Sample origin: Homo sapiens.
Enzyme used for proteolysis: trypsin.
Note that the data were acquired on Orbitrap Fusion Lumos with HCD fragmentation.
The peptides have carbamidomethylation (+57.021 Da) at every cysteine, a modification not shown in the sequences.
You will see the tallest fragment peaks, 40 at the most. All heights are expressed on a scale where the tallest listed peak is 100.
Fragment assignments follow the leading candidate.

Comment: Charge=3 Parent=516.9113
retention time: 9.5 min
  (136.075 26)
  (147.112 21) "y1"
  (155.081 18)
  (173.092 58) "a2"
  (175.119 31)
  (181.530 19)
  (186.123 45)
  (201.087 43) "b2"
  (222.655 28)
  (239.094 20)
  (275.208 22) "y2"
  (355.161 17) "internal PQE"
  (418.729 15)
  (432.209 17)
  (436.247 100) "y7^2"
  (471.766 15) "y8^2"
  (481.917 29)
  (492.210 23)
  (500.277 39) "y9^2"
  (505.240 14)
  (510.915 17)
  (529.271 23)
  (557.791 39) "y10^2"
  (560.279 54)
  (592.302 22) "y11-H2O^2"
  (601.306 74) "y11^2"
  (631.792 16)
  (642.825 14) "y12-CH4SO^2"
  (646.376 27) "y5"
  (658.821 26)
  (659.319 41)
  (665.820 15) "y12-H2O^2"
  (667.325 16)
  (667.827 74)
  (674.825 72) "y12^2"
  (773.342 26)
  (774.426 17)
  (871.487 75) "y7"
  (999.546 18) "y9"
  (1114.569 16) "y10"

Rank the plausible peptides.
AEM[Oxidation]SN[Deamidated]GAPQELEKK
Est. probability: 99%

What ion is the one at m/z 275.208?
The signal at m/z 275.208 corresponds to y2, namely the last 2 residues (KK), charge 1+.

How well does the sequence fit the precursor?
The calculated value is m/z 516.9119, and the resulting error is -1.1 ppm.

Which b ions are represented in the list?
b2.

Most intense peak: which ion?
Assignment for m/z 436.247: y7^2, i.e. the last 7 residues (PQELEKK), charge 2+.